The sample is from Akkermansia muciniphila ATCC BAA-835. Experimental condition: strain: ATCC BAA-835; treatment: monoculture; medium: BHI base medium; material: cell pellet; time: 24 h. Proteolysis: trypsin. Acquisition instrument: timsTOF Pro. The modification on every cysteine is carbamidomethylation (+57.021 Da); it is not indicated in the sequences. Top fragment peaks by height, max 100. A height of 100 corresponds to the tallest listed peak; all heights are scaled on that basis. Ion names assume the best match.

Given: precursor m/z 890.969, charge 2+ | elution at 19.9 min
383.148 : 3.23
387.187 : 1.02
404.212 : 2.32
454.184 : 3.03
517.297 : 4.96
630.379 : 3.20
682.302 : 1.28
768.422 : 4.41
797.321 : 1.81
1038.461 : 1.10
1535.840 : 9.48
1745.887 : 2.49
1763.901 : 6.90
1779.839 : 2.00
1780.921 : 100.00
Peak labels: 383.148 -> b3+ | 387.187 -> y3-NH3+ | 404.212 -> y3+ | 454.184 -> b4+ | 517.297 -> y4+ | 630.379 -> y5+ | 768.422 -> y13++ | 797.321 -> b7+ | 1038.461 -> b9+ | 1535.840 -> y13+ | 1780.921 -> precursor+
Proposed peptide: MNHADLDQLLILQEK
Match confidence: 99%
Runners-up: none
Matched intensity: 91%
Backbone bonds with an ion: 8 of 14
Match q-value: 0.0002
Organism: Akkermansia muciniphila